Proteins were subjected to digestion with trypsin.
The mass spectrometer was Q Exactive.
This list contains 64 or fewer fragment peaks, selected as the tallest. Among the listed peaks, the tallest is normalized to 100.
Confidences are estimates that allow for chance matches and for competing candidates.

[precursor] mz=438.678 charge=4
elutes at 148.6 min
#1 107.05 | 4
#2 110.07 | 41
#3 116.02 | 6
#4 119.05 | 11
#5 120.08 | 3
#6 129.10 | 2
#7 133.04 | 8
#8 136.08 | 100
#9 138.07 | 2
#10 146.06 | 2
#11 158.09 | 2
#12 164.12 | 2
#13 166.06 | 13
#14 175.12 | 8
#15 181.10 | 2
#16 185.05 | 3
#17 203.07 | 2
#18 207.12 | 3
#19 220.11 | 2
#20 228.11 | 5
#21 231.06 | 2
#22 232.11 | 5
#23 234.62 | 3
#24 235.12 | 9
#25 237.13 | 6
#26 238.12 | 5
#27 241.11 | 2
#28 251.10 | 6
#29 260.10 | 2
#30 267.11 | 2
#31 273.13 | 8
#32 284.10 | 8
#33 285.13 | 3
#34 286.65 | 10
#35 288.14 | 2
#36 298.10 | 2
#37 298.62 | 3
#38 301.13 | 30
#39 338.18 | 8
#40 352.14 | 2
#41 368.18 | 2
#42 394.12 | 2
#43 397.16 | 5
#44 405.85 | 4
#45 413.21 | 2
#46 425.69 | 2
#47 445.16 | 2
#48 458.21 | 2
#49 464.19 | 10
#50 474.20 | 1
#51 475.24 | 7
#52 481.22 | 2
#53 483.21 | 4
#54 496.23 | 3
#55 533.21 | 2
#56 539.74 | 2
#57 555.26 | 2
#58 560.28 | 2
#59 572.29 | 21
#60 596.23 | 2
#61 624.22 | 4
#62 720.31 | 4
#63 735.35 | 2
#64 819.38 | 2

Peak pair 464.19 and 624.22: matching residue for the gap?
The gap comes to 160.03. The residue that fits is cysteine (C) with carbamidomethylation, residue mass 160.03.

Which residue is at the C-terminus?
Arginine (R)

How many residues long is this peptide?
Length: 12 residues.

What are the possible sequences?
YHYC(+57.02)YDDYPHYR
Match probability: 99%

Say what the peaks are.
110.07 -> imm H; 133.04 -> imm C(cam); 136.08 -> imm Y; 158.09 -> y1-NH3; 175.12 -> y1; 203.07 -> internal DD-CO; 207.12 -> internal PH-CO; 231.06 -> internal DD; 235.12 -> internal PH; 238.12 -> y3 2+; 273.13 -> a2; 286.65 -> y4 2+; 301.13 -> b2; 338.18 -> y2; 368.18 -> y5 2+; 394.12 -> internal YDD; 425.69 -> y6 2+; 458.21 -> y3-NH3; 464.19 -> b3; 474.20 -> y7-H2O 2+; 475.24 -> y3; 483.21 -> y7 2+; 555.26 -> y4-NH3; 572.29 -> y4; 596.23 -> a4; 624.22 -> b4; 735.35 -> y5

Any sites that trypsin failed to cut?
None present.